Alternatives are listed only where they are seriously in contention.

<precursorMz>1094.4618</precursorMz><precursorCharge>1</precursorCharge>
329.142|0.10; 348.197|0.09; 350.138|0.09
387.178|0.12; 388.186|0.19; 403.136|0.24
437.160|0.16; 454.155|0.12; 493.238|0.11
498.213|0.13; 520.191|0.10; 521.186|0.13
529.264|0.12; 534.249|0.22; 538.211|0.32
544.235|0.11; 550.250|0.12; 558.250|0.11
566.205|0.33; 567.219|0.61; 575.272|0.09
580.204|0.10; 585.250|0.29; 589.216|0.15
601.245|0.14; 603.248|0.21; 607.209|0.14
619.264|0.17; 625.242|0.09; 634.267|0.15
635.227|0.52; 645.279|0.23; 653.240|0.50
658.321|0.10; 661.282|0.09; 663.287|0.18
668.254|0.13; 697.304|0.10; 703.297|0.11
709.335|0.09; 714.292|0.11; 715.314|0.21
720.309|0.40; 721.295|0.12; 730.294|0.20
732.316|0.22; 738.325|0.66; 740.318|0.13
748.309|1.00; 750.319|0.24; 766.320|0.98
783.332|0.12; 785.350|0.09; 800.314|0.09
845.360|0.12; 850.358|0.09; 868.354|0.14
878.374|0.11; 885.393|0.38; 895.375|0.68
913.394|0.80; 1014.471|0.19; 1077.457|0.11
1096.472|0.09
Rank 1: YSEGESLFY, 0.99
Mods: none; Theoretical neutral mass: 1093.4604 Da; Error: -5.4 ppm; Share of listed intensity explained: 50%; Cleavages seen: 6 of 8; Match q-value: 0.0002; Source protein: Vacuolar protein sorting-associated protein 41 homolog (VPS41, P49754); Protein positions: 339-347; Neutral mass: 1093.455 Da
Fragment assignments:
b7-18: 748.309
b7: 766.320
b8: 913.394
b8-18: 895.375
a7: 738.325
b6-18: 635.227
b6: 653.240
a8: 885.393
b5: 566.205
a5: 538.211
y6: 715.314
b4: 437.160
y4: 529.264
parent-17: 1077.457
y6-18: 697.304
y2: 329.142
y5: 658.321
a6: 625.242

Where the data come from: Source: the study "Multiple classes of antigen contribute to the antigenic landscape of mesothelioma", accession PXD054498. Sample source (organism): Homo sapiens. Conditions of this sample: material: pleural effusion cells; clinical group: epithelioid malignant pleural mesothelioma; extract: HLA class I peptides (W6/32 immunoprecipitation). The analysis was done without digesting the sample with a protease. MS/MS acquired on Bruker Daltonics timsTOF series.